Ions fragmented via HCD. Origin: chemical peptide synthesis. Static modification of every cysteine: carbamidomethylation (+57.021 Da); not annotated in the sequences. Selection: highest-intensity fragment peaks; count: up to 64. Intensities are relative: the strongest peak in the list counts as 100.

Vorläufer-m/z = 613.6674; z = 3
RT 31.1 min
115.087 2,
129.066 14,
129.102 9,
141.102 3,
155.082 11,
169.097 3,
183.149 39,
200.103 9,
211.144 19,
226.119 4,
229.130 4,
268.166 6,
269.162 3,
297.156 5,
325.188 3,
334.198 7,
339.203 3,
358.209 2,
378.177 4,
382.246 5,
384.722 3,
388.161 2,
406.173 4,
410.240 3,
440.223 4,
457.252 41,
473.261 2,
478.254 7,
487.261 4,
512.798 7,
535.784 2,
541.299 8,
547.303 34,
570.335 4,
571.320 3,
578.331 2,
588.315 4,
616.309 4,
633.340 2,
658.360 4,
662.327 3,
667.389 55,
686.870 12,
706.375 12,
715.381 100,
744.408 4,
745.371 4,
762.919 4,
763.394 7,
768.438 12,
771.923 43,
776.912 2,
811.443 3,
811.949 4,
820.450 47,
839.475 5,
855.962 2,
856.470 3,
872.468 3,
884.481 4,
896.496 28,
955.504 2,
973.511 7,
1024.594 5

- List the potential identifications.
  AGAPLGGSGFKGATPLPQGR
Est. probability: 99%

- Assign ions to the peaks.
  129.07 b2, 141.10 int. AP-CO, 169.10 int. AP, 183.15 int. PL-CO, 200.10 b3, 211.14 int. PL, 226.12 int. PQ, 229.13 y4^2, 268.17 int. PLG, 269.16 a4, 297.16 b4, 325.19 int. PLGG, 334.20 y6^2, 339.20 int. LPQ, 358.21 int. KGAT, 382.25 a5, 384.72 y7^2, 410.24 b5, 440.22 y4-NH3, 457.25 y4, 512.80 y10^2, 547.30 y17^3, 570.34 y5, 658.36 y13^2, 667.39 y6, 686.87 y14^2, 706.38 y15-H2O^2, 715.38 y15^2, 762.92 y16-H2O^2, 768.44 y7, 771.92 y16^2, 811.44 y17-H2O^2, 811.95 y17-H2O^2 iso1, 820.45 y17^2, 839.48 y8, 855.96 y18^2, 856.47 y18^2 iso1, 884.48 y19^2, 896.50 y9, 1024.59 y10